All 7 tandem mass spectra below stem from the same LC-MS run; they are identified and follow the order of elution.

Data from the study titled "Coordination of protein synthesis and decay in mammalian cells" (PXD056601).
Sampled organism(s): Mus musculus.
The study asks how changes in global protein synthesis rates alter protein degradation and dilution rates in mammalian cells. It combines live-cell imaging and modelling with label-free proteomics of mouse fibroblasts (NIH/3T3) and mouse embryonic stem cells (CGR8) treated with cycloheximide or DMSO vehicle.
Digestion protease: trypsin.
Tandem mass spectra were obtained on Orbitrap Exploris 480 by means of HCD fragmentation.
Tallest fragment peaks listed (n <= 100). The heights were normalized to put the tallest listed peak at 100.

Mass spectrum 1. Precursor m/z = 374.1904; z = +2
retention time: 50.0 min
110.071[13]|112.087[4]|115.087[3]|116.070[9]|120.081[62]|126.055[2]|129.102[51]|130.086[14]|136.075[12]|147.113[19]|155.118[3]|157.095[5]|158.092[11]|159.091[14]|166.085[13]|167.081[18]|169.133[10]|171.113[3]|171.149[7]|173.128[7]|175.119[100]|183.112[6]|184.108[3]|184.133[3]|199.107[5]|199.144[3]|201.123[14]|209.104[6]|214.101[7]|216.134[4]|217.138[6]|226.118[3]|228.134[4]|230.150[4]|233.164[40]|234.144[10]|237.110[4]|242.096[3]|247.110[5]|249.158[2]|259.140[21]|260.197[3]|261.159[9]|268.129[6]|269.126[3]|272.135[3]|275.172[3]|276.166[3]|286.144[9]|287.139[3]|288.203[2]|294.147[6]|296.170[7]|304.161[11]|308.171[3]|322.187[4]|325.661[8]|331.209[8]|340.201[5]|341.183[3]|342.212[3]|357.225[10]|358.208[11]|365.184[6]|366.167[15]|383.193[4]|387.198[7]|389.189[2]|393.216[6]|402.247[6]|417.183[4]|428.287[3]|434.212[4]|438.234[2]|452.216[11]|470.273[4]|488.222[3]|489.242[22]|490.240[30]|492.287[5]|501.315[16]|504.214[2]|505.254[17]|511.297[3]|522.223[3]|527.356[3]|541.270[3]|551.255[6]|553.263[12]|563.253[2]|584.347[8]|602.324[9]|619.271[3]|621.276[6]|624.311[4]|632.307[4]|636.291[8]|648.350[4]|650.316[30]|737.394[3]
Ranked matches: {"PPTSMSK": 0.90}
Elemental formula: C31H54N8O11S
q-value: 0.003
Protein match: NAD(P)H-hydrate epimerase (Naxe, Q8K4Z3)
Precursor neutral mass: 746.366 Da
Residues whose order the peaks leave open: none
Fragment annotation:
y1-H2O 129.10
y1-NH3 130.09
y1 147.11
y2-H2O 216.13
y2 234.14
y5-H2O²⁺ 268.13
y6²⁺ 325.66
y3 365.18
b4 383.19
y4 452.22
y5 553.26
y6-H2O 632.31
y6 650.32

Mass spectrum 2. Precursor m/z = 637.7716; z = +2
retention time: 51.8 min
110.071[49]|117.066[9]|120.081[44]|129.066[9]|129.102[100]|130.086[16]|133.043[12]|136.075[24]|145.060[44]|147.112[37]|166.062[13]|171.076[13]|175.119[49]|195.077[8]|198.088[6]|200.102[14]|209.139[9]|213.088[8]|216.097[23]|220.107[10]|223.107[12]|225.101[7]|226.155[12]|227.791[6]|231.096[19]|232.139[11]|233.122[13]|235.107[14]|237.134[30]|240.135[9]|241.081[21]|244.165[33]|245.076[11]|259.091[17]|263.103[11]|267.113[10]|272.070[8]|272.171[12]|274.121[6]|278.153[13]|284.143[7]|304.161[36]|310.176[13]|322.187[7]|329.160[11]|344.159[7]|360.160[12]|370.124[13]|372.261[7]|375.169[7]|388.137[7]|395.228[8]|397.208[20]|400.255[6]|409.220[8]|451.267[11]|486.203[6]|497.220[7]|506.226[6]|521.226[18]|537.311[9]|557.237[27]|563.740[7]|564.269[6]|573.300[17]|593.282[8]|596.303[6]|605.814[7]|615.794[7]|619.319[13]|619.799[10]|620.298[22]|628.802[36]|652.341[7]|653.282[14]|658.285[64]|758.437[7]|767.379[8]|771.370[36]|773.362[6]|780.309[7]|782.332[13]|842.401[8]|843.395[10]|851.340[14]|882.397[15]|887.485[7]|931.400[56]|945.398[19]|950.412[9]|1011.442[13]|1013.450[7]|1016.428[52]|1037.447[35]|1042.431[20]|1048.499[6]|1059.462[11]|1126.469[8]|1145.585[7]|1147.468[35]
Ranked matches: {"FDEDDDKSFR at M+1": 0.90}
Elemental formula: C54H76N14O22
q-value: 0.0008
Protein match: Liprin-alpha 1 (Ppfia1, B8QI33)
Precursor neutral mass: 1273.529 Da (M+1 peak)
Residues whose order the peaks leave open: none
Fragment annotation:
immonium F 120.08
y1 175.12
a2 235.11
b2 263.10
y2 322.19
y3 409.22
y8-H2O²⁺ 497.22
y8²⁺ 506.23
y4 537.31
y9²⁺ 563.74
y5 652.34
y6 767.38
y7 882.40
y8 1011.44
y9 1126.47

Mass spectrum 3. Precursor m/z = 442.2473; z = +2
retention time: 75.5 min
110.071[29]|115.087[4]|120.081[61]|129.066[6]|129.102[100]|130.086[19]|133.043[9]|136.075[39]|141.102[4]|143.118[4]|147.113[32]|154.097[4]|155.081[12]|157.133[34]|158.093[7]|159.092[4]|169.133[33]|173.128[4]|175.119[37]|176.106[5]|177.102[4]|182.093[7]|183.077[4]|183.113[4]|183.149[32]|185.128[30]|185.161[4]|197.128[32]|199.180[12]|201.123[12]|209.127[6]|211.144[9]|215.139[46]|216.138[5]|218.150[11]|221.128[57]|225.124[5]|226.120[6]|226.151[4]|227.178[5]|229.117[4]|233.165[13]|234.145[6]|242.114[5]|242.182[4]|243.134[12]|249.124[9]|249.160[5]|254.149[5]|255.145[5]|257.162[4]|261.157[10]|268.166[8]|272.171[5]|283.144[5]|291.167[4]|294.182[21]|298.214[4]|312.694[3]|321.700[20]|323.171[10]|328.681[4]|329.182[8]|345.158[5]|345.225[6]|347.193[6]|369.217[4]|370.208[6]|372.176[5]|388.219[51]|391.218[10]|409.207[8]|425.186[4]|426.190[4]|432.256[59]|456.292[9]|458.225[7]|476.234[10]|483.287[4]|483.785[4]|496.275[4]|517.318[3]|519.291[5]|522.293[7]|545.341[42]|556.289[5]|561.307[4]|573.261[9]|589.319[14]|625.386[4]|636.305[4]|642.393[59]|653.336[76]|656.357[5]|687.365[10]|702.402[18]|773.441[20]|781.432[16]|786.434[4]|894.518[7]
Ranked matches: {"PVALDPGSK": 0.90}
Elemental formula: C39H66N10O13
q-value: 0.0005
Protein match: Dolichyl-diphosphooligosaccharide--protein glycosyltransferase subunit 1 (Rpn1, Q91YQ5)
Precursor neutral mass: 882.480 Da
Residues whose order the peaks leave open: L4-D5
Fragment annotation:
y1-H2O 129.10
y1-NH3 130.09
y1 147.11
a2 169.13
b2 197.13
y2 234.15
b3 268.17
y3 291.17
y4-H2O 370.21
y4 388.22
b5 496.28
y7 687.37
y8 786.43

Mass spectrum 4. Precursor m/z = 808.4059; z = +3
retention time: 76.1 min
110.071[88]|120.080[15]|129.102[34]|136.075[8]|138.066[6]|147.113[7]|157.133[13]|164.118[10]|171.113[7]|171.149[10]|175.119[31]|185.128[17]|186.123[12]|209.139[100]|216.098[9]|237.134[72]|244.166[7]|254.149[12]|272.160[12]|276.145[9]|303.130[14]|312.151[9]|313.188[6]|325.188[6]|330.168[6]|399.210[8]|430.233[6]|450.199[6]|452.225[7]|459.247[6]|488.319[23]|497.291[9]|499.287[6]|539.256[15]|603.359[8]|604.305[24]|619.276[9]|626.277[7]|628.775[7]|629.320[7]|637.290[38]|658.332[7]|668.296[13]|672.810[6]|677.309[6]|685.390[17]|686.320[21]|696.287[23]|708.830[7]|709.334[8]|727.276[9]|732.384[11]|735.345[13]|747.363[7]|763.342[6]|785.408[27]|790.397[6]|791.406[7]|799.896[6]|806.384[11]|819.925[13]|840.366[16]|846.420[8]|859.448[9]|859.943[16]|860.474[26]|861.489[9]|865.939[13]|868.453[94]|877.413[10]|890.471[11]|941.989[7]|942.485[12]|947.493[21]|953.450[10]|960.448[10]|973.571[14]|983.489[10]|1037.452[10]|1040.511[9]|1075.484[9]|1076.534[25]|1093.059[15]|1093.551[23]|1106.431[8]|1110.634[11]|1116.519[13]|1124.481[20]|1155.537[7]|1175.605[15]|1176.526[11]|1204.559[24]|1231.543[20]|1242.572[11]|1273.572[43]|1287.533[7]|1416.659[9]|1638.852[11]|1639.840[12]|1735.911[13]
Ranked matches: {"HVSSGAFPPSTNEHLKEDLSLR at M+2": 0.90}
Elemental formula: C105H165N31O35
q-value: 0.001
Protein match: Glutaredoxin-3 (Glrx3, Q9CQM9)
Precursor neutral mass: 2422.196 Da (M+2 peak)
Residues whose order the peaks leave open: H1-V2, S3-A6, P9-E13, E17-D18, L19-L21
Fragment annotation:
immonium H 110.07
immonium F 120.08
y1 175.12
a2 209.14
internal-SGA 216.10
b2 237.13
internal-STN 303.13
y4 488.32
b6 539.26
internal-PPSTNE 626.28
a7 658.33
b7 686.32
y6 732.38
y14²⁺ 819.93
y15-H2O²⁺ 859.45
y15-NH3²⁺ 859.94
y7 860.47
y15²⁺ 868.45
y16²⁺ 941.99
y16²⁺ M+1 942.49
y8 973.57
y19-H2O²⁺ 1040.51
y20²⁺ 1093.06
y20²⁺ M+1 1093.55
y9 1110.63
y14 1638.85
y15 1735.91

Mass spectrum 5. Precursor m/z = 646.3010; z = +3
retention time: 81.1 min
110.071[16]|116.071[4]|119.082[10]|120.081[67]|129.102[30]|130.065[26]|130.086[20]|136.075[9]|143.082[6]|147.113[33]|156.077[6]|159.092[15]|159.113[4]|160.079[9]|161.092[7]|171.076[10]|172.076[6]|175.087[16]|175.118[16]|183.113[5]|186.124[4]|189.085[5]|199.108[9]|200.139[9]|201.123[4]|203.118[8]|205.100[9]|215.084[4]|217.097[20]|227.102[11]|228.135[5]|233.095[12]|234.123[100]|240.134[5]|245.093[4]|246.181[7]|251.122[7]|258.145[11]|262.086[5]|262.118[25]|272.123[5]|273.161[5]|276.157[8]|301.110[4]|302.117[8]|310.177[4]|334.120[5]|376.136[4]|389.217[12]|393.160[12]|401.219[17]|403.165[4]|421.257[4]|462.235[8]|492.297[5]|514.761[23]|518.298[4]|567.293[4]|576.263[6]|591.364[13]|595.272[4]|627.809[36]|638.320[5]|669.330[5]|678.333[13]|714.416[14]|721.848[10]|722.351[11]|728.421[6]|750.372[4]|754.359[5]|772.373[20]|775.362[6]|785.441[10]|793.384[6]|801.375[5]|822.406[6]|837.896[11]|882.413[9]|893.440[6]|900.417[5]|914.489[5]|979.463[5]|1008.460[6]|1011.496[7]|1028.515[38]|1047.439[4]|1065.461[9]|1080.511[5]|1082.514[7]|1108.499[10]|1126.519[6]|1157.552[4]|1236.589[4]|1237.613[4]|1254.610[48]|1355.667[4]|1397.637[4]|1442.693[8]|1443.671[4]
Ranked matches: {"NFMTSTPEPRPSEWEK at M+1": 0.99}
Elemental formula: C85H126N22O28S
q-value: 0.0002
Protein match: Protein 4.1G (Epb41l2, Q80UE3)
Precursor neutral mass: 1935.881 Da (M+1 peak)
Residues whose order the peaks leave open: N1-F2, P9-R10, P11-E13
Fragment annotation:
immonium F 120.08
y1-H2O 129.10
y1-NH3 130.09
y1 147.11
immonium W 159.09
internal-TP 199.11
internal-MT-CO 205.10
internal-MT-H2O 215.08
internal-PE 227.10
internal-MT 233.10
a2 234.12
b2-NH3 245.09
y2-H2O 258.15
b2 262.12
y2 276.16
b3-NH3 376.14
b3 393.16
y3 462.24
y8²⁺ 514.76
y10²⁺ 627.81
y11-H2O²⁺ 669.33
y11²⁺ 678.33
y12²⁺ 721.85
y12²⁺ M+1 722.35
y13²⁺ 772.37
y6 775.36
y14²⁺ 837.90
y8-NH3 1011.50
y8 1028.52
y9 1157.55
y10-H2O 1236.59
y10 1254.61
y11 1355.67
y12 1442.69

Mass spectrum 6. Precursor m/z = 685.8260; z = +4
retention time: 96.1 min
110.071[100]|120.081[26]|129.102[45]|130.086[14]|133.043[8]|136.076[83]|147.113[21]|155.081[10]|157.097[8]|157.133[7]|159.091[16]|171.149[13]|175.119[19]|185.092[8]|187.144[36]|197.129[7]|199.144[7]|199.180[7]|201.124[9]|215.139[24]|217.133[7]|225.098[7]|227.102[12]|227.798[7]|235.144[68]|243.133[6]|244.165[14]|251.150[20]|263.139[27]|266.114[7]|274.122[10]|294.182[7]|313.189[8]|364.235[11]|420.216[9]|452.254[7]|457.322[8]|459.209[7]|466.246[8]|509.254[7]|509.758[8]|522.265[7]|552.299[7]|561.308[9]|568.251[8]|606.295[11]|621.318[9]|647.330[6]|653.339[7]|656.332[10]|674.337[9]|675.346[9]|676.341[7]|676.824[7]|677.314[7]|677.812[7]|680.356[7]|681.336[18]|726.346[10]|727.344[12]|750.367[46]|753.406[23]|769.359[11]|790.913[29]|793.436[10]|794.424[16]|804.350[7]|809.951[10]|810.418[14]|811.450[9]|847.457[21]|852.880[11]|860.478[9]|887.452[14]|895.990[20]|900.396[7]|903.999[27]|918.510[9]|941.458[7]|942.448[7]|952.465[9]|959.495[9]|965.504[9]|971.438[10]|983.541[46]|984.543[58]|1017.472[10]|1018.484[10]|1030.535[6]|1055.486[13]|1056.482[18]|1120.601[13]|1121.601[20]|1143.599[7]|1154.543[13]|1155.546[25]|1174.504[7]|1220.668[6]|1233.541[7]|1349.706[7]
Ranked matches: {"QTAHFLLHSPGMSVC[Carbamidomethyl]WHPEETFK at M+1": 0.90}
Elemental formula: C124H179N33O34S2
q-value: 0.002
Protein match: Nucleoporin Nup37 (Nup37, Q9CWU9)
Precursor neutral mass: 2739.275 Da (M+1 peak)
Residues whose order the peaks leave open: Q1-L7, H8-S9, G11-V14, C15-H17, P18-T21
Fragment annotation:
immonium H 110.07
immonium F 120.08
y1-H2O 129.10
y1-NH3 130.09
immonium C(cam) 133.04
y1 147.11
immonium W 159.09
y2 294.18
internal-LLH 364.24
b8-NH3²⁺ 466.25
b9-NH3²⁺ 509.76
b5-NH3 568.25
b6-H2O 680.36
b6-NH3 681.34
y6 750.37
b7-H2O 793.44
b7-NH3 794.42
y13²⁺ 804.35
b7 811.45
y14²⁺ 852.88
y8-H2O 1055.49
y8-NH3 1056.48
y9 1233.54

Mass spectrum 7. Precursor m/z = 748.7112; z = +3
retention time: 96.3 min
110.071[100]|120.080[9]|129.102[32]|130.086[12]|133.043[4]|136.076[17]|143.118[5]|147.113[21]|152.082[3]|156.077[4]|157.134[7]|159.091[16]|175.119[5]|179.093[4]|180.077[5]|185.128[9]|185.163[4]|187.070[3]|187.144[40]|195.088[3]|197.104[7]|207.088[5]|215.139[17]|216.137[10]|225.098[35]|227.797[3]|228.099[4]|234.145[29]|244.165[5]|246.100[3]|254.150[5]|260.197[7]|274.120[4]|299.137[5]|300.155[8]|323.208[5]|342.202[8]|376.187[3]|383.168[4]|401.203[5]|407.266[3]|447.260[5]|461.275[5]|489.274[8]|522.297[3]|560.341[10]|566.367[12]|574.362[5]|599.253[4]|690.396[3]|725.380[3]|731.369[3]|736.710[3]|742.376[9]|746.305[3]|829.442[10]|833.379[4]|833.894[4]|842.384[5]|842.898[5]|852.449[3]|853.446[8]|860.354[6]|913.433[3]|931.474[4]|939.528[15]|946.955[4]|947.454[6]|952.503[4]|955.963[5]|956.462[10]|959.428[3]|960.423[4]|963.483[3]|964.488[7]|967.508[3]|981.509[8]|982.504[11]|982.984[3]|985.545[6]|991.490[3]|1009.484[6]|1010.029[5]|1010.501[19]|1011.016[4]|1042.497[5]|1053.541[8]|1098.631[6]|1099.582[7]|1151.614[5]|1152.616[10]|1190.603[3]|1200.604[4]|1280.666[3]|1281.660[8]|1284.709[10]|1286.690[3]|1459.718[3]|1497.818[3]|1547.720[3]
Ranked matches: {"HSSASFENVWLRPGDLGGVSK at M+1": 0.99}
Elemental formula: C99H151N29O31
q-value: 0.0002
Protein match: Insulin receptor substrate 1 (Irs1, P35569)
Precursor neutral mass: 2243.112 Da (M+1 peak)
Residues whose order the peaks leave open: S3-A4, S5-E7, P13-D15
Fragment annotation:
immonium H 110.07
immonium F 120.08
y1-H2O 129.10
y1-NH3 130.09
y1 147.11
immonium W 159.09
a2 197.10
b2-H2O 207.09
y2-H2O 216.14
b2 225.10
y2 234.15
b4 383.17
y5 447.26
y6 560.34
b6-H2O 599.25
p-H2O³⁺ 742.38
b7 746.31
y9 829.44
b15-NH3²⁺ 833.89
b8 860.35
b18-H2O²⁺ 946.96
b18-NH3²⁺ 947.45
b18²⁺ 955.96
b18²⁺ M+1 956.46
b9 959.43
b9 M+1 960.42
y10 985.55
y19²⁺ 1010.03
y20²⁺ 1053.54
y11 1098.63
y12 1284.71
y14 1497.82